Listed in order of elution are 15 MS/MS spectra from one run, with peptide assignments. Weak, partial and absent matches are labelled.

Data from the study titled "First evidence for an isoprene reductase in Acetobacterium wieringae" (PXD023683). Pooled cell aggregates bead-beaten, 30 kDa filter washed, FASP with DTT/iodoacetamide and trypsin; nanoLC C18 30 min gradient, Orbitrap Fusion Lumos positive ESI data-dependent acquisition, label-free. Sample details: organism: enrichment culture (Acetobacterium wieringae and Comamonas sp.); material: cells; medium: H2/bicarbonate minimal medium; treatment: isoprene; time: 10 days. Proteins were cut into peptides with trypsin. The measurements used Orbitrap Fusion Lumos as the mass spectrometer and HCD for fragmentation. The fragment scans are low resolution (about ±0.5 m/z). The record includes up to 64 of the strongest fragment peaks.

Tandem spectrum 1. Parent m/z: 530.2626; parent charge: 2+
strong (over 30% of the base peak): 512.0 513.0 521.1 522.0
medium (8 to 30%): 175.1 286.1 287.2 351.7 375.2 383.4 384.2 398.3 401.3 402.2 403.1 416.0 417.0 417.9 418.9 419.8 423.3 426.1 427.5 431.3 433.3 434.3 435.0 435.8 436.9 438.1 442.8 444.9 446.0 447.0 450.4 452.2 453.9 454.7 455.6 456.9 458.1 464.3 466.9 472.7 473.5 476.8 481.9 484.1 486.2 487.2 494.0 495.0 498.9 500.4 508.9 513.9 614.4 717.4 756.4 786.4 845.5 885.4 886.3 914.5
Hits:
1. REQAEAAQ[Deamidated]R, probable, 90%
PTMs: deamidation on Q8
Molecular formula: C41H70N16O17
Explained intensity: 13%
Assignments:
- 175.1: y1
- 286.1: b2
- 375.2: y3
- 521.1: parent-H2O++
- 614.4: b5
- 756.4: b7
- 885.4: b8

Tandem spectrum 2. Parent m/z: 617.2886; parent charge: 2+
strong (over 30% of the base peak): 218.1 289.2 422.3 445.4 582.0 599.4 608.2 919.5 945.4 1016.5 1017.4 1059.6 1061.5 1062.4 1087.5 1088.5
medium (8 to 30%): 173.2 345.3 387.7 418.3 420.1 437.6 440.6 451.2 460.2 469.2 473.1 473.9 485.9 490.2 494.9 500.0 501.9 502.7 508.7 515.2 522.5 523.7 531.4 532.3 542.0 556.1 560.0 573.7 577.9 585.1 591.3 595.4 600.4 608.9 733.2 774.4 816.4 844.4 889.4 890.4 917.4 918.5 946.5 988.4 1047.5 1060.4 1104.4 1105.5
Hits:
1. ATGDN[Deamidated]RAEEAAK, confident, 99%
PTMs: deamidation on N5
Molecular formula: C48H80N16O22
Explained intensity: 52%
Assignments:
- 173.2: b2
- 218.1: y2
- 289.2: y3
- 345.3: b4
- 418.3: y4
- 445.4: y8++
- 460.2: b5
- 531.4: y10++
- 582.0: y11++
- 608.2: parent-H2O++
- 774.4: y7
- 816.4: b8
- 889.4: y8
- 945.4: b9
- 946.5: b9 13C
- 988.4: a10
- 1016.5: b10
- 1017.4: b10 13C
- 1061.5: y10
- 1062.4: y10 13C
- 1087.5: b11
- 1088.5: b11 13C

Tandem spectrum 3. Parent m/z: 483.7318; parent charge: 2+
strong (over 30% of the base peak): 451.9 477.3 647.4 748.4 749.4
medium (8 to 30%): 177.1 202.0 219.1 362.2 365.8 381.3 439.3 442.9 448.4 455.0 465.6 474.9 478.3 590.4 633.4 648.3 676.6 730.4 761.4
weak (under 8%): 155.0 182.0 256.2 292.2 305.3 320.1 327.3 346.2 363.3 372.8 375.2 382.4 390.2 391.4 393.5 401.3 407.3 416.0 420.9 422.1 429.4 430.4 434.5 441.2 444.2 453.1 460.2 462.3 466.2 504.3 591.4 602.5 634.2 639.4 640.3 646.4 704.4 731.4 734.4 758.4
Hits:
1. AM[Oxidation]TGIN[Deamidated]GGTK, probable, 95%
PTMs: oxidation on M2 and deamidation on N6
Molecular formula: C38H67N11O16S
Explained intensity: 53%
Assignments:
- 219.1: b2
- 292.2: a3
- 305.3: y3
- 320.1: b3
- 362.2: y4
- 363.3: y4 13C
- 365.8: y8-H2O++
- 439.3: y9-H2O++
- 448.4: y9++
- 474.9: parent-H2O++
- 477.3: y5
- 478.3: y5 13C
- 590.4: y6
- 591.4: y6 13C
- 647.4: y7
- 648.3: y7 13C
- 730.4: y8-H2O
- 748.4: y8
- 749.4: y8 13C

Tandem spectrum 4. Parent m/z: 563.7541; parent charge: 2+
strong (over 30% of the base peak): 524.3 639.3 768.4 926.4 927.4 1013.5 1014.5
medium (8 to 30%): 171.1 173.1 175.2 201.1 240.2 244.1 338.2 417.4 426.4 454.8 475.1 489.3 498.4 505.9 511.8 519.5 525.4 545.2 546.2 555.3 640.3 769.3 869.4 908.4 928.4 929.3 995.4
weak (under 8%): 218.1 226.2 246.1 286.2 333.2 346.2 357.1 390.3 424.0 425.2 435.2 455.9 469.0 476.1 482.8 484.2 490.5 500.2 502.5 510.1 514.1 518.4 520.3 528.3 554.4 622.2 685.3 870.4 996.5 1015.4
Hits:
1. ISGTEN[Deamidated]GEYR, confident, 98%
PTMs: deamidation on N6
Molecular formula: C46H71N13O20
Explained intensity: 64%
Assignments:
- 173.1: a2
- 175.2: y1
- 201.1: b2
- 240.2: b3-H2O
- 338.2: y2
- 426.4: y7-H2O++
- 435.2: y7++
- 454.8: y8-H2O++
- 498.4: y9-H2O++
- 524.3: y4
- 525.4: y4 13C
- 622.2: y5-NH3
- 639.3: y5
- 640.3: y5 13C
- 768.4: y6
- 769.3: y6 13C
- 869.4: y7
- 908.4: y8-H2O
- 926.4: y8
- 927.4: y8 13C
- 995.4: y9-H2O
- 1013.5: y9
- 1014.5: y9 13C

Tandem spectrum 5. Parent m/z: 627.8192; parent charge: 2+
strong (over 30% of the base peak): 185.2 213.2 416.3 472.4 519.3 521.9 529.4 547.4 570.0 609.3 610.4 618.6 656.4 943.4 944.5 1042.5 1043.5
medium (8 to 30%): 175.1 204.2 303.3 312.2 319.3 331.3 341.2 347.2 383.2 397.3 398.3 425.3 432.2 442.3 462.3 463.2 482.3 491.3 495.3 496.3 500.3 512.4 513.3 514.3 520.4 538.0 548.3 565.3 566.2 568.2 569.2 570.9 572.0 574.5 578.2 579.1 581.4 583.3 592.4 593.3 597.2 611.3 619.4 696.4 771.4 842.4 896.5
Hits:
1. VIVTADHGN[Deamidated]AEK, probable, 95%
PTMs: deamidation on N9
Molecular formula: C53H87N15O20
Explained intensity: 40%
Assignments:
- 185.2: a2
- 213.2: b2
- 312.2: b3
- 347.2: y3
- 462.3: y4
- 472.4: y9++
- 519.3: y5
- 520.4: y5 13C
- 521.9: y10++
- 581.4: b6-H2O
- 618.6: parent-H2O++
- 656.4: y6
- 771.4: y7
- 842.4: y8
- 943.4: y9
- 944.5: y9 13C
- 1042.5: y10
- 1043.5: y10 13C

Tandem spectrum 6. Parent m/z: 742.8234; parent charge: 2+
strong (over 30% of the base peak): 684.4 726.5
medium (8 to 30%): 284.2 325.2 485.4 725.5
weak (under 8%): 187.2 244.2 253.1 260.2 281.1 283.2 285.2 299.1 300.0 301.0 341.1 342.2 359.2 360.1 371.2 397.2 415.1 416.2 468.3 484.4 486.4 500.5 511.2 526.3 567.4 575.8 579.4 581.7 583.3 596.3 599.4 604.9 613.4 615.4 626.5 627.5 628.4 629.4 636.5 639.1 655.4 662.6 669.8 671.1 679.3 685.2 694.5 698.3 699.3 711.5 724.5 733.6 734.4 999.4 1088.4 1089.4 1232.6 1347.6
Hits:
1. HN[Deamidated]GYEDNADAHLK, probable, 90%
PTMs: deamidation on N2
Molecular formula: C62H89N19O24
Explained intensity: 10%
Assignments:
- 253.1: b2
- 260.2: y2
- 397.2: y3
- 468.3: y4
- 583.3: y5
- 636.5: y6-H2O
- 699.3: b6-H2O
- 999.4: b9-H2O
- 1088.4: b10
- 1089.4: b10 13C
- 1232.6: y11
- 1347.6: y12

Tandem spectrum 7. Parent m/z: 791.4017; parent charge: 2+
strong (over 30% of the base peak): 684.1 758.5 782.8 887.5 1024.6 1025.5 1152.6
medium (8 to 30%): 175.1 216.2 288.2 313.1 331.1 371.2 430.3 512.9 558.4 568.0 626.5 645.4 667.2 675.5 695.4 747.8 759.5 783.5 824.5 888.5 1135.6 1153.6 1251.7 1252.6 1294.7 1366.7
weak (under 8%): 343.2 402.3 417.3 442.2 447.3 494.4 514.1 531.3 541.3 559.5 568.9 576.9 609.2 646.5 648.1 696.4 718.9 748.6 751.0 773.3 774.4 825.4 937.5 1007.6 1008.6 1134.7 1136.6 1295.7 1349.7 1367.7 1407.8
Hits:
1. SKDVQHEINNEIR, confident, 99%
PTMs: none
Molecular formula: C65H108N22O24
Explained intensity: 87%
Assignments:
- 175.1: y1
- 216.2: b2
- 288.2: y2
- 313.1: b3-H2O
- 331.1: b3
- 402.3: a4
- 417.3: y3
- 430.3: b4
- 512.9: y8++
- 531.3: y4
- 541.3: b5-NH3
- 558.4: b5
- 568.0: y9-H2O++
- 576.9: y9++
- 626.5: y10++
- 645.4: y5
- 646.5: y5 13C
- 684.1: y11++
- 695.4: b6
- 696.4: b6 13C
- 747.8: y12++
- 758.5: y6
- 759.5: y6 13C
- 782.8: parent-H2O++
- 824.5: b7
- 825.4: b7 13C
- 887.5: y7
- 888.5: y7 13C
- 937.5: b8
- 1007.6: y8-NH3
- 1008.6: y8-NH3 13C
- 1024.6: y8
- 1025.5: y8 13C
- 1134.7: y9-H2O
- 1135.6: y9-NH3
- 1136.6: y9-NH3 13C
- 1152.6: y9
- 1153.6: y9 13C
- 1251.7: y10
- 1252.6: y10 13C
- 1294.7: b11
- 1295.7: b11 13C
- 1349.7: y11-NH3
- 1366.7: y11
- 1367.7: y11 13C
- 1407.8: b12

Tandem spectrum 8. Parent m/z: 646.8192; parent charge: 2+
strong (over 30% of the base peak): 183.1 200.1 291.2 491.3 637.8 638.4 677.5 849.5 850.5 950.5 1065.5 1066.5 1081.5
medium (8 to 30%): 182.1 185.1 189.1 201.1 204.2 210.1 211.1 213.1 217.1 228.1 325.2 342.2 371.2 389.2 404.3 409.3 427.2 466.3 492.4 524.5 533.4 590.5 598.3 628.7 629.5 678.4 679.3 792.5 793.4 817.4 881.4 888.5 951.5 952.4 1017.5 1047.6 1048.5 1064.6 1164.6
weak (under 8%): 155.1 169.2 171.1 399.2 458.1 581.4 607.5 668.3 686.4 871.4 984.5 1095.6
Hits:
1. QVN[Deamidated]TGDSVSLSGK, likely, 80%
Assignments:
- 200.1: a2
- 204.2: y2
- 210.1: b2-H2O
- 211.1: b2-NH3
- 228.1: b2
- 291.2: y3
- 325.2: b3-H2O
- 404.3: y4
- 427.2: b4-NH3
- 491.3: y5
- 492.4: y5 13C
- 533.4: y11++
- 590.5: y6
- 598.3: b6-H2O
- 637.8: parent-H2O++
- 677.5: y7
- 678.4: y7 13C
- 686.4: b7-NH3
- 792.5: y8
- 793.4: y8 13C
- 849.5: y9
- 850.5: y9 13C
- 871.4: b9-H2O
- 950.5: y10
- 951.5: y10 13C
- 984.5: b10-H2O
- 1047.6: y11-H2O
- 1065.5: y11
- 1066.5: y11 13C
- 1164.6: y12

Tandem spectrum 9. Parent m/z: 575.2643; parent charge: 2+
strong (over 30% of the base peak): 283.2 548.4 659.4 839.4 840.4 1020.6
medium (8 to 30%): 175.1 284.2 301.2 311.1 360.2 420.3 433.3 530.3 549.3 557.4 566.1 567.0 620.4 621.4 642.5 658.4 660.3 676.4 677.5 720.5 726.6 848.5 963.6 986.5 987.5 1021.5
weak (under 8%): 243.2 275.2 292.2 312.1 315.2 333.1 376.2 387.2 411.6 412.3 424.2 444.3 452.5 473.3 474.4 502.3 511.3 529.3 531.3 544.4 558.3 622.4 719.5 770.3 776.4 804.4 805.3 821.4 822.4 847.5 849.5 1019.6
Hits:
1. YFYQN[Deamidated]GTGAK, confident, 99%
PTMs: deamidation on N5
Molecular formula: C53H72N12O17
Explained intensity: 58%
Assignments:
- 275.2: y3
- 283.2: a2
- 311.1: b2
- 376.2: y4
- 420.3: y8++
- 433.3: y5
- 530.3: y6-H2O
- 548.4: y6
- 549.3: y6 13C
- 566.1: parent-H2O++
- 658.4: y7-H2O
- 659.4: y7-NH3
- 660.3: y7-NH3 13C
- 676.4: y7
- 677.5: y7 13C
- 821.4: y8-H2O
- 839.4: y8
- 840.4: y8 13C
- 847.5: a7
- 986.5: y9
- 987.5: y9 13C

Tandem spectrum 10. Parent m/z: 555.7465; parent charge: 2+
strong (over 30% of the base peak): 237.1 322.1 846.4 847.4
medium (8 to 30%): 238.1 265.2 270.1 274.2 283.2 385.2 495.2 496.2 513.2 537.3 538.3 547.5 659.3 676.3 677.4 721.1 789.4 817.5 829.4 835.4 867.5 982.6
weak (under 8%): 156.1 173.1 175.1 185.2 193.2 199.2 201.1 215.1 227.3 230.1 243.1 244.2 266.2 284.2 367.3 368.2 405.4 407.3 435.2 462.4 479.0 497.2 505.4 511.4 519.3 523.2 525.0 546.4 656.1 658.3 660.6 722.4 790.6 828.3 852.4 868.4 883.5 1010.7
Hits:
1. TYGLYQN[Deamidated]NH, probable, 85%
2. TYGLYQNN[Deamidated]H, unlikely, 10%
The site of the modification is ambiguous.
PTMs: deamidation on N7
Molecular formula: C49H67N13O17
Explained intensity: 58%
Assignments (best match):
- 156.1: y1
- 237.1: a2
- 265.2: b2
- 270.1: y2
- 322.1: b3
- 385.2: y3
- 435.2: b4
- 495.2: y4-H2O
- 496.2: y4-NH3
- 497.2: y4-NH3 13C
- 505.4: y8++
- 513.2: y4
- 658.3: y5-H2O
- 659.3: y5-NH3
- 676.3: y5
- 677.4: y5 13C
- 789.4: y6
- 829.4: y7-NH3
- 846.4: y7
- 847.4: y7 13C

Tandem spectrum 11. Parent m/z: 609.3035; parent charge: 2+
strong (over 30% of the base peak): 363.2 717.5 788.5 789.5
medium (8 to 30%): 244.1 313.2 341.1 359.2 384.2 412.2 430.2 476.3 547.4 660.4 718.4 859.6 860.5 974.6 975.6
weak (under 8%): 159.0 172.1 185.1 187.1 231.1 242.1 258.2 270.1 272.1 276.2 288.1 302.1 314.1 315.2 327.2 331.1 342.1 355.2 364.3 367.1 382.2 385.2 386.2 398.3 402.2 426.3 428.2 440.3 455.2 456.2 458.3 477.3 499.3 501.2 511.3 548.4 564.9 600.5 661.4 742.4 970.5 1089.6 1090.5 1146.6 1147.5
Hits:
1. AGDN[Deamidated]AAGLAISEK, confident, 99%
PTMs: deamidation on N4
Molecular formula: C50H84N14O21
Explained intensity: 77%
Assignments:
- 244.1: b3
- 258.2: y2-H2O
- 276.2: y2
- 341.1: b4-H2O
- 359.2: b4
- 363.2: y3
- 364.3: y3 13C
- 402.2: a5
- 412.2: b5-H2O
- 430.2: b5
- 458.3: y4-H2O
- 476.3: y4
- 477.3: y4 13C
- 501.2: b6
- 547.4: y5
- 548.4: y5 13C
- 660.4: y6
- 661.4: y6 13C
- 717.5: y7
- 718.4: y7 13C
- 742.4: b9
- 788.5: y8
- 789.5: y8 13C
- 859.6: y9
- 860.5: y9 13C
- 974.6: y10
- 975.6: y10 13C
- 1089.6: y11
- 1090.5: y11 13C
- 1146.6: y12
- 1147.5: y12 13C

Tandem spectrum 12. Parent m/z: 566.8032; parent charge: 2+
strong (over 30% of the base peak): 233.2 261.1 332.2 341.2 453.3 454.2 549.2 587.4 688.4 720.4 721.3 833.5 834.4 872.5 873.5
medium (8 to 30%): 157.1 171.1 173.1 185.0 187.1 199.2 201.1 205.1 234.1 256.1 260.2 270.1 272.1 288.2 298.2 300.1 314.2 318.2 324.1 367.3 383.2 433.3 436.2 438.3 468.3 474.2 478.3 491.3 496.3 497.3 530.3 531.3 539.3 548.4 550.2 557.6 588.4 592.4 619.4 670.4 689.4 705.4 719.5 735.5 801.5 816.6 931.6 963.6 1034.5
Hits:
1. FIAITGPN[Deamidated]GGGK, probable, 85%
PTMs: deamidation on N8
Molecular formula: C51H81N13O16
Explained intensity: 34%
Assignments:
- 233.2: a2
- 261.1: y3 or b2
- 300.1: y4-H2O
- 314.2: b3-H2O
- 318.2: y4
- 332.2: b3
- 433.3: y5
- 530.3: y6
- 587.4: y7
- 588.4: y7 13C
- 670.4: y8-H2O
- 688.4: y8
- 689.4: y8 13C
- 801.5: y9
- 872.5: y10
- 873.5: y10 13C

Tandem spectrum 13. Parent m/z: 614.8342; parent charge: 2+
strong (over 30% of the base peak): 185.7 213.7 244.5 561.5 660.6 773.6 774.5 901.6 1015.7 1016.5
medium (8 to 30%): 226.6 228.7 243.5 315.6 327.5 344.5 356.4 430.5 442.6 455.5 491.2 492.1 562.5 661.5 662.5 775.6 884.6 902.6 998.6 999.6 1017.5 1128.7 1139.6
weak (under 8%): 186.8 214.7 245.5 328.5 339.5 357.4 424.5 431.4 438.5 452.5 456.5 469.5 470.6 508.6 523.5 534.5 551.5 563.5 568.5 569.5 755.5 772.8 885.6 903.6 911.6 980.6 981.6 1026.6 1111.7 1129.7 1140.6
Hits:
1. VLN[Deamidated]QLVMDAPK, possible, 60%
2. VLNQ[Deamidated]LVMDAPK, unlikely, 35%
The site of the modification is ambiguous.
Assignments (best match):
- 244.5: y2
- 315.6: y3
- 430.5: y4
- 431.4: y4 13C
- 438.5: b4-H2O
- 442.6: y8-H2O++
- 551.5: b5-H2O
- 561.5: y5
- 562.5: y5 13C
- 660.6: y6
- 661.5: y6 13C
- 755.5: y7-H2O
- 773.6: y7
- 774.5: y7 13C
- 884.6: y8-NH3
- 885.6: y8-NH3 13C
- 901.6: y8
- 902.6: y8 13C
- 998.6: y9-H2O
- 999.6: y9-H2O 13C
- 1111.7: y10-H2O

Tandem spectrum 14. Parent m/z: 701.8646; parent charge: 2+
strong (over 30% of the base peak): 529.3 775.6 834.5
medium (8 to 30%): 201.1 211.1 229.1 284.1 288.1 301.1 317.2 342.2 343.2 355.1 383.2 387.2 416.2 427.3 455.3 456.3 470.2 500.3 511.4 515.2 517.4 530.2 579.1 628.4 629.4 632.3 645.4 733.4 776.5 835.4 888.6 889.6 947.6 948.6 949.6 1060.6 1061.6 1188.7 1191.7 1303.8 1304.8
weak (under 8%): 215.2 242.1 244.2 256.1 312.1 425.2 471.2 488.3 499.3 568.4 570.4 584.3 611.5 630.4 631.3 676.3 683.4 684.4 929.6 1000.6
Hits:
1. VN[Deamidated]GDQLFVPDAVK, confident, 98%
PTMs: deamidation on N2
Molecular formula: C63H99N15O21
Explained intensity: 39%
Assignments:
- 215.2: b2
- 244.2: a3
- 317.2: y3
- 387.2: b4
- 511.4: y5-H2O
- 515.2: b5
- 529.3: y5
- 530.2: y5 13C
- 628.4: y6 or b6
- 775.6: y7
- 776.5: y7 13C
- 888.6: y8
- 889.6: y8 13C
- 1188.7: y11
- 1303.8: y12
- 1304.8: y12 13C

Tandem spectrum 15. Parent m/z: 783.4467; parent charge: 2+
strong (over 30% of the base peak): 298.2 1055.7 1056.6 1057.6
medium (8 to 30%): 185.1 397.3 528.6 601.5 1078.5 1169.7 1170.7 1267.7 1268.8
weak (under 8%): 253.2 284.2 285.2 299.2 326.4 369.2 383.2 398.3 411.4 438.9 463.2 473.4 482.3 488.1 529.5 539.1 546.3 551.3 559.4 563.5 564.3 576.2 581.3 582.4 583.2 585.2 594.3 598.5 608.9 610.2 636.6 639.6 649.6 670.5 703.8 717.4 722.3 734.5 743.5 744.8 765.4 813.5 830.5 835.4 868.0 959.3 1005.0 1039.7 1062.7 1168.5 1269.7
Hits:
1. ALIVLPENN[Deamidated]EAIIR, likely, 80%
2. ALIVLPEN[Deamidated]NEAIIR, unlikely, 15%
The site of the modification is ambiguous.
Assignments (best match):
- 185.1: b2
- 298.2: b3
- 397.3: b4
- 398.3: b4 13C
- 528.6: y9++
- 601.5: y5
- 813.5: y7-NH3
- 830.5: y7
- 1056.6: y9
- 1057.6: y9 13C
- 1169.7: y10
- 1170.7: y10 13C
- 1268.8: y11
- 1269.7: y11 13C